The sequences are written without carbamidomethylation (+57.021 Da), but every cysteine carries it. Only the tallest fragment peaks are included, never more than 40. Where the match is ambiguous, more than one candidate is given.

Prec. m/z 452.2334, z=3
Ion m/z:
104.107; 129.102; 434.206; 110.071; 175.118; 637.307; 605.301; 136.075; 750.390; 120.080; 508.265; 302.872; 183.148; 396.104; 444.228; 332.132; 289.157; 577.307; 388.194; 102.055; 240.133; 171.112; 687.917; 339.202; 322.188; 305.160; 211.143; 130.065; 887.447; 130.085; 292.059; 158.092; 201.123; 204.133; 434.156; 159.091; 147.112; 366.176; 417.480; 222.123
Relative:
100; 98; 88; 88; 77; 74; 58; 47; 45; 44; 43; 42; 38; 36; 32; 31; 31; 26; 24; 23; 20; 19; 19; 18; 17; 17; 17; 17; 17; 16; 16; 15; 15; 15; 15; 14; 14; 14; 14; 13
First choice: [Gln->pyro-Glu]-QKVEHIEWFR
Confidence: high
Calculated mass: 1353.6830 Da; Precursor error: -3.4 ppm; Matched intensity: 48%; Cleavages seen: 8 of 9; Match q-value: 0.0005; Protein match: Small ribosomal subunit protein mS31 (Mrps31, Q61733); Location: 357-366
Assigned peaks:
| m/z | ion |
|---|---|
| 102.06 | E immonium |
| 110.07 | H immonium |
| 120.08 | F immonium |
| 158.09 | y1-NH3 |
| 159.09 | W immonium |
| 175.12 | y1 |
| 222.12 | b2-H2O |
| 240.13 | b2 |
| 305.16 | y2-NH3 |
| 322.19 | y2 |
| 339.20 | b3 |
| 366.18 | int(VEH) |
| 444.23 | y6++ |
| 508.27 | y3 |
| 577.31 | a5 |
| 605.30 | b5 |
| 637.31 | y4 |
| 750.39 | y5 |
| 887.45 | y6 |

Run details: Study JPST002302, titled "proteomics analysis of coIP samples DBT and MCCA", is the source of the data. Biological source: Mus musculus. Conditions of this sample: genotype: wild type; treatment: anti-DBT antibody pull-down. Protease for the digest: trypsin. Instrument used: Q Exactive. Fragmentation used: HCD.